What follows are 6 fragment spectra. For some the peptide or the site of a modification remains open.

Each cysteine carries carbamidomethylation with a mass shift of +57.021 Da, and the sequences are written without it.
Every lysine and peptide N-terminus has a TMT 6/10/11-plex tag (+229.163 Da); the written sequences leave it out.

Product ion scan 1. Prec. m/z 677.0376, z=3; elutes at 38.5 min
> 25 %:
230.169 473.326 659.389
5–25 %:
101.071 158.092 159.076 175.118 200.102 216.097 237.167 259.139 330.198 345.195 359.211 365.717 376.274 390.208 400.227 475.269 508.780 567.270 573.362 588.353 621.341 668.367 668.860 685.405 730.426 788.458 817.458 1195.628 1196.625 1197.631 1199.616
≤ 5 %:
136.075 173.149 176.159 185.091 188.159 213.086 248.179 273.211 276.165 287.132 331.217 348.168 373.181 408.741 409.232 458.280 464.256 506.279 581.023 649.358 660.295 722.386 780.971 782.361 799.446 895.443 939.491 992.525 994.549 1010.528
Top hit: ASSLAASQAAGAQPDPK selected as M+1
Posterior probability: 0.95
Intensity explained: 47%
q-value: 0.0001
Peak labels:
376.274 → y1
473.326 → y2
237.167 → y2++
685.405 → y4
475.269 → b3
588.353 → b4
659.389 → b5
730.426 → b6
817.458 → b7
994.549 → y8-H2O
799.446 → b7-H2O
1197.631 → b12-H2O
273.211 → a1
200.102 → AAG internal
287.132 → ASQ internal
101.071 → immonium Q
230.169 → tag ion

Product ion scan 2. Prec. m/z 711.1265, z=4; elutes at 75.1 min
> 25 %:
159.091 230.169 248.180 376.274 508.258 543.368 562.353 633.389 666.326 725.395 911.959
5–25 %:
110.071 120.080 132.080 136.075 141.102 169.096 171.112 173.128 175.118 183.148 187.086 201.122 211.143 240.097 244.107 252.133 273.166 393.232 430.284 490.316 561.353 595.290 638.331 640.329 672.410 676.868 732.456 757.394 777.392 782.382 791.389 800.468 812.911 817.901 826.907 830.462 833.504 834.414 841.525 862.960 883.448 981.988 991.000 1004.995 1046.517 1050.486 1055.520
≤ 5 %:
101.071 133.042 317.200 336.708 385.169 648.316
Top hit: SLIEQCSAPLPPSIFM[Oxidation]ELANK with a sodium ion in place of a proton (+21.982 Da) (unlocalised)
Posterior probability: 0.40
Next best: other, 0.60
Peak labels:
376.274 → y1
490.316 → y2
561.353 → y3
757.394 → y11++
317.200 → b1
430.284 → b2
543.368 → b3
672.410 → b4
800.468 → b5
725.395 → y11-CH4SO++
101.071 → immonium Q
120.080 → immonium F
133.042 → immonium C(cam)
230.169 → tag ion

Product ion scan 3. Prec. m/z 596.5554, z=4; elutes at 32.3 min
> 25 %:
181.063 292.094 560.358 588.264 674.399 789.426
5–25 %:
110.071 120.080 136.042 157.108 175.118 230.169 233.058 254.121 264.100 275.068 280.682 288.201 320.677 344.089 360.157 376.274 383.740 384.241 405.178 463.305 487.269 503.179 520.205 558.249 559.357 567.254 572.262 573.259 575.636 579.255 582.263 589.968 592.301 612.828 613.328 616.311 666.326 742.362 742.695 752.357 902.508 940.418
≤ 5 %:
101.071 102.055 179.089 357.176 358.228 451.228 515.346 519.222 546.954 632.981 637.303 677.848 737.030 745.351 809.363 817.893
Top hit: QEEERQEGGQSESFKR selected as M+1
Posterior probability: 0.90
Intensity explained: 16%
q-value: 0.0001
Peak labels:
175.118 → y1
383.740 → y4++
612.828 → y9++
358.228 → b1
487.269 → b2
616.311 → b3
745.351 → b4
451.228 → b5++
157.108 → y1-H2O
515.346 → y2-NH3
101.071 → immonium Q
102.055 → immonium E
120.080 → immonium F
230.169 → tag ion
384.241 → y4++ M+1
613.328 → y9++ M+1

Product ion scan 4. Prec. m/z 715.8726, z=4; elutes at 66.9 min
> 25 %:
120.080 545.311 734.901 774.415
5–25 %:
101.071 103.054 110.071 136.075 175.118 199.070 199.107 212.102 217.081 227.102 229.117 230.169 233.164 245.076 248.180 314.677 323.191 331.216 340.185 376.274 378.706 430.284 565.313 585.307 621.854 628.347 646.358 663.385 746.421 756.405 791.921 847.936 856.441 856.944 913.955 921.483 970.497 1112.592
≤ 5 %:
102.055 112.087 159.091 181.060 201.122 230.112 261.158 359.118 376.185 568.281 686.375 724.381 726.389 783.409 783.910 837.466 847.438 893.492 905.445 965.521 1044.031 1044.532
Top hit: TVDTQFIDENPELFQLRPAQNR
Posterior probability: 0.99
Intensity explained: 85%
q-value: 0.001
Peak labels:
175.118 → y1
585.307 → y5
565.313 → y9++
621.854 → y10++
686.375 → y11++
734.901 → y12++
791.921 → y13++
856.441 → y14++
913.955 → y15++
970.497 → y16++
1044.031 → y17++
331.216 → b1
430.284 → b2
545.311 → b3
646.358 → b4
774.415 → b5
921.483 → b6
568.281 → y5-NH3
724.381 → y6-NH3
837.466 → y7-NH3
965.521 → y8-NH3
1112.592 → y9-NH3
726.389 → y12-NH3++
783.409 → y13-NH3++
847.438 → y14-H2O++
847.936 → y14-NH3++
905.445 → y15-NH3++
628.347 → b4-H2O
756.405 → b5-H2O
746.421 → a5
893.492 → a6
199.070 → DT-H2O internal
199.107 → PE-CO internal
201.122 → ID-CO internal
212.102 → NP internal
217.081 → DT internal
227.102 → PE internal
229.117 → ID internal
230.112 → TQ internal
233.164 → FI-CO internal
245.076 → DE internal
261.158 → FI internal
340.185 → PEL internal
359.118 → DEN internal
376.185 → FID internal
101.071 → immonium Q
102.055 → immonium E
112.087 → immonium R-NH3
120.080 → immonium F
230.169 → tag ion
783.910 → y13-NH3++ M+1
856.944 → y14++ M+1
1044.532 → y17++ M+1

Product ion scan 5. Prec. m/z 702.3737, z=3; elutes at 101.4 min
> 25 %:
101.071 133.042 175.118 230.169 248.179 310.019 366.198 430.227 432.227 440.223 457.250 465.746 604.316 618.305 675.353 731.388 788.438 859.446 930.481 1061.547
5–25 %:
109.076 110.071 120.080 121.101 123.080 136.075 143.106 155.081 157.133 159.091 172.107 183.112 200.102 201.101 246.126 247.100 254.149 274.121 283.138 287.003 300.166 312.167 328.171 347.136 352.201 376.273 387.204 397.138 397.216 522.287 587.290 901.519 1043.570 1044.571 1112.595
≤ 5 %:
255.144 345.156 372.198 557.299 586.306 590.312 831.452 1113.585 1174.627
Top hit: SDWIQAICLLAFPGQR selected as M+1
Posterior probability: 0.99
Intensity explained: 68%
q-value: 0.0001
Peak labels:
175.118 → y1
457.250 → y4
604.316 → y5
675.353 → y6
788.438 → y7
901.519 → y8
1061.547 → y9
1174.627 → y10
432.227 → b2
618.305 → b3
731.388 → b4
859.446 → b5
930.481 → b6
1043.570 → b7
440.223 → y4-NH3
587.290 → y5-NH3
590.312 → a3
831.452 → a5
155.081 → PG internal
172.107 → QA-CO internal
200.102 → QA internal
246.126 → IC-CO internal
274.121 → IC internal
283.138 → PGQ internal
345.156 → AIC internal
387.204 → ICL internal
101.071 → immonium Q
120.080 → immonium F
133.042 → immonium C(cam)
159.091 → immonium W
230.169 → tag ion
1044.571 → b7 M+1

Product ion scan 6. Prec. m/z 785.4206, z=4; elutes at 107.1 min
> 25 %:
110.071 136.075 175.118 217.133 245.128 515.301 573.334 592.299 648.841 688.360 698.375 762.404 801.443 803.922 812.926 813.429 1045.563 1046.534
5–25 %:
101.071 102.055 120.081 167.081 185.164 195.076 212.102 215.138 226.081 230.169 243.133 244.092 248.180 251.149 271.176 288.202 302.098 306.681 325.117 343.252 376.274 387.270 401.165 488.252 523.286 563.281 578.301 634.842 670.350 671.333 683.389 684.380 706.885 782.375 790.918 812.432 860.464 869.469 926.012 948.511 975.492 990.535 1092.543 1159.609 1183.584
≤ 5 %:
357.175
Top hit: LGDPAEYAHLVQTIIENPFLN[Deamidated]GEVIR
Posterior probability: 0.99
Intensity explained: 91%
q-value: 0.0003
Peak labels:
175.118 → y1
288.202 → y2
387.270 → y3
573.334 → y5
688.360 → y6
801.443 → y7
948.511 → y8
1045.563 → y9
523.286 → y9++
1159.609 → y10
343.252 → b1
515.301 → b3
683.389 → b5
812.432 → b6
975.492 → b7
1046.534 → b8
1183.584 → b9
592.299 → b9++
648.841 → b10++
698.375 → b11++
762.404 → b12++
812.926 → b13++
869.469 → b14++
926.012 → b15++
990.535 → b16++
271.176 → y2-NH3
670.350 → y6-H2O
671.333 → y6-NH3
803.922 → b13-H2O++
860.464 → b14-H2O++
212.102 → NP internal
215.138 → TI internal
217.133 → PF-CO internal
226.081 → EN-H2O internal
243.133 → IE internal
244.092 → EN internal
245.128 → PF internal
251.149 → HL internal
302.098 → N[Deamidated]GE internal
357.175 → IEN internal
401.165 → N[Deamidated]GEV internal
101.071 → immonium Q
102.055 → immonium E
110.071 → immonium H
120.081 → immonium F
136.075 → immonium Y
230.169 → tag ion
813.429 → b13++ M+1

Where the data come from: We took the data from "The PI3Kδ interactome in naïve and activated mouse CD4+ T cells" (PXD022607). Source organism: Mus musculus. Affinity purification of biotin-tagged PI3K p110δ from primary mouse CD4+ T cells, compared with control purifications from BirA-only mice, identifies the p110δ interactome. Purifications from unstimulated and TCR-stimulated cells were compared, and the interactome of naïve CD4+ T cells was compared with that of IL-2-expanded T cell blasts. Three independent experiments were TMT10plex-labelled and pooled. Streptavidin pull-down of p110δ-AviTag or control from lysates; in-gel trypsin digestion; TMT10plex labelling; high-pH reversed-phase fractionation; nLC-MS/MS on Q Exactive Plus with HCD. Conditions of this sample: material: CD4+ T cell blasts; extract: streptavidin affinity purification; mixed: p110δ-AviTag vs control pull-down, unstimulated vs TCR-stimulated. Peptides were produced with trypsin as the protease. Precursors were fragmented using HCD; instrument: Q Exactive Plus.